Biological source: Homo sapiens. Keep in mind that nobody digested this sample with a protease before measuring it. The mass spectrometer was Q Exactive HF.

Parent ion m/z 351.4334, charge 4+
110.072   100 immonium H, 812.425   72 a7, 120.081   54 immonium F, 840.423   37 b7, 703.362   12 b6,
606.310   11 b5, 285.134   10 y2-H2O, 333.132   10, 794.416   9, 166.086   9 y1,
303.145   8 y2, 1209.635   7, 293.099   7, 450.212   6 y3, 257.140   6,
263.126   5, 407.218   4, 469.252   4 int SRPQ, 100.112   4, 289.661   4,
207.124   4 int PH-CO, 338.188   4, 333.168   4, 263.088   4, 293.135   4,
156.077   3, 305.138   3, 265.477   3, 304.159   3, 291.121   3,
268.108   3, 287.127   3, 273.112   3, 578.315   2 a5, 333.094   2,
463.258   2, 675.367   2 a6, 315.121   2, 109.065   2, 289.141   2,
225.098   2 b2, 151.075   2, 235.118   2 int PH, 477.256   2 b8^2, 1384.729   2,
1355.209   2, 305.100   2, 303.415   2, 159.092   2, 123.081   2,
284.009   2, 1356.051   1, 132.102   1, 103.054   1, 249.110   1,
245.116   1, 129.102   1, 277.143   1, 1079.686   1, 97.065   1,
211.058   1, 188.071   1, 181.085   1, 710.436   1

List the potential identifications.
1) HSRPQPHIFHF - 99%

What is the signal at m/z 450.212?
The identity of the m/z 450.212 peak is y3: the last 3 residues (FHF), charge 1+.

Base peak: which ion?
The ion observed at m/z 110.072 is immonium H. It represents the immonium ion of histidine.

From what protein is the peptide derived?
Ras and Rab interactor 2 (RIN2, Q8WYP3), residues 861 to 871.